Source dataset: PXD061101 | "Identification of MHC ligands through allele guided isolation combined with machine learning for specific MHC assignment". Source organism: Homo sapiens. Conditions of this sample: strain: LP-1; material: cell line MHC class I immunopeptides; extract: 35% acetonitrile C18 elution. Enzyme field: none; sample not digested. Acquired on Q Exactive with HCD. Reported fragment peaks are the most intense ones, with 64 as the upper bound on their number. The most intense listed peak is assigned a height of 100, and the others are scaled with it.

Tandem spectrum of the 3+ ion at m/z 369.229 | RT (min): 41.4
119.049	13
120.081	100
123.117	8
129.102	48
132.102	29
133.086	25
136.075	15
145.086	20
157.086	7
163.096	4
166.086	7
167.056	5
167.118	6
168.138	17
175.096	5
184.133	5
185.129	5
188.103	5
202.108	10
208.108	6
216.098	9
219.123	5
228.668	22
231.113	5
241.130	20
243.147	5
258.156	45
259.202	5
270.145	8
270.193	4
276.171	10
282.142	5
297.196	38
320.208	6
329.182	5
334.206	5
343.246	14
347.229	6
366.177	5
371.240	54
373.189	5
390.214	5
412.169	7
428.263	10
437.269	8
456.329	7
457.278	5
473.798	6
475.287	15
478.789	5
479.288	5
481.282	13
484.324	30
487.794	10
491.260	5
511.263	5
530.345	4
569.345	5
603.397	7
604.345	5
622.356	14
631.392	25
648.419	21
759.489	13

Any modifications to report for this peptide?
No modification to report.

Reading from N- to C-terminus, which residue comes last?
L/I = leucine or isoleucine.

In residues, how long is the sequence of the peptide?
Number of residues: 9.

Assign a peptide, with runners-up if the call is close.
TRILFKNTL
Reliability: secure

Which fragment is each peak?
ion	m/z
imm(F)	120.08
b3+	371.24
b2+	258.16
b4+	484.32
y1+	132.10
b5+	631.39
b2-NH3+	241.13
y4+	475.29
y5+	622.36
a3+	343.25
b6+	759.49
b7-H2O++	428.26
b8++	487.79
FK internal	276.17
NT internal	216.10
b7++	437.27
a4+	456.33
a5+	603.40
y3-H2O+	329.18
b8-H2O++ M+1	479.29
FKNT internal	491.26
y5-H2O+	604.35
FKN internal	390.21
NT-CO internal	188.10
KN internal	243.15
y4-H2O+	457.28
b8-H2O++	478.79
RILF internal	530.35
RI internal	270.19

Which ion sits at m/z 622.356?
The ion observed at m/z 622.356 is y5+. It represents the last 5 residues (FKNTL), charge 1+.

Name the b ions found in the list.
b2, b3, b4, b5, b6, b7 and b8.